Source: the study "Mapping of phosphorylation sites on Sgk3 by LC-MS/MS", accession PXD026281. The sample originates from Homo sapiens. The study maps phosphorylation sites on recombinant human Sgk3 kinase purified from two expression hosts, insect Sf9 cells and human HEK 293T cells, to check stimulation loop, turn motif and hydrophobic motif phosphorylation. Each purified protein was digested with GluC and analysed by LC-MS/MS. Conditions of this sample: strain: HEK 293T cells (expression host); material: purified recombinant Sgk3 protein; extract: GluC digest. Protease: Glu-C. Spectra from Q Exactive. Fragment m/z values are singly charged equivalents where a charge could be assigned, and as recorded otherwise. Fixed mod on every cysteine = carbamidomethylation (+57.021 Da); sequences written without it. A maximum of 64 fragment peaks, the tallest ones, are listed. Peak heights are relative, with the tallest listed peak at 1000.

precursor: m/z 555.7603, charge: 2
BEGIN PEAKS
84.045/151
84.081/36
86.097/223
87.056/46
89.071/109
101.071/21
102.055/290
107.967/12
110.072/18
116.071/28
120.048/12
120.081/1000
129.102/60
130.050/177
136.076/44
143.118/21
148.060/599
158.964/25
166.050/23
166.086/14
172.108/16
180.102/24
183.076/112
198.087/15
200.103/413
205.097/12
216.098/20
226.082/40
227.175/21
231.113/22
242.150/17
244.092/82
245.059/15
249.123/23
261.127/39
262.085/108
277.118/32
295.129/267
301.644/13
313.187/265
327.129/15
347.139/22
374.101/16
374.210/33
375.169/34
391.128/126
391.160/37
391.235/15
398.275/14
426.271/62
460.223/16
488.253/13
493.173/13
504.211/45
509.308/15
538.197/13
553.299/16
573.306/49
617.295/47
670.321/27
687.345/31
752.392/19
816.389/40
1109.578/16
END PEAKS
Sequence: AQLLM(ox)NEFE (99%)
PTMs: oxidation on M5
Chemical formula: C48H75N11O17S
Error: -0.2 ppm
Explained intensity: 87%
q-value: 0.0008
From protein: Peptidyl-prolyl cis-trans isomerase FKBP5 (FKBP5, Q13451)
Protein positions: 360-368
Precursor neutral mass: 1109.506 Da
Order not fixed by the main ion series: A1-Q2
Labelled peaks:
m/z 148.060: y1
m/z 295.129: y2
m/z 200.103: b2
m/z 313.187: b3
m/z 426.271: b4
m/z 573.306: b5
m/z 687.345: b6
m/z 816.389: b7
m/z 130.050: y1-H2O
m/z 277.118: y2-H2O
m/z 183.076: b2-NH3
m/z 509.308: b5-CH4SO
m/z 670.321: b6-NH3
m/z 752.392: b7-CH4SO
m/z 172.108: a2
m/z 398.275: a4
m/z 216.098: int(NE-CO)
m/z 226.082: int(NE-H2O)
m/z 227.175: int(LL)
m/z 242.150: int(QL)
m/z 244.092: int(NE)
m/z 261.127: int(LM(ox))
m/z 262.085: int(M(ox)N)
m/z 374.210: int(LLM(ox))
m/z 375.169: int(LM(ox)N)
m/z 391.128: int(M(ox)NE)
m/z 391.160: int(NEF)
m/z 488.253: int(LLM(ox)N)
m/z 504.211: int(LM(ox)NE)
m/z 538.197: int(M(ox)NEF)
m/z 84.045: immonium E-H2O
m/z 86.097: immonium L/I
m/z 87.056: immonium N
m/z 101.071: immonium Q
m/z 102.055: immonium E
m/z 120.081: immonium F